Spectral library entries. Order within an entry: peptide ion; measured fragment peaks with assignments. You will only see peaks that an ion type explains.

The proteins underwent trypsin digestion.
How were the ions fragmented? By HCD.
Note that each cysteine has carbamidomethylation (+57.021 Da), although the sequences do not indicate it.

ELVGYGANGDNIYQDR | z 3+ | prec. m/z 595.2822
136.076	41 [imm. Y]
158.092	6 [y1-NH3]
175.119	31 [y1]
193.098	10 [internal GY-CO]
215.139	40 [a2]
221.092	8 [internal GY]
243.134	16 [b2]
278.114	9 [internal GYG]
290.146	9 [y2]
324.193	10 [b3-H2O]
381.214	8 [b4-H2O]
401.183	7 [y3-NH3]
418.206	29 [y3]
564.246	7 [y4-NH3]
581.269	100 [y4]
694.355	16 [y5]
808.395	18 [y6]
980.445	8 [y8]
Est. probability: 99%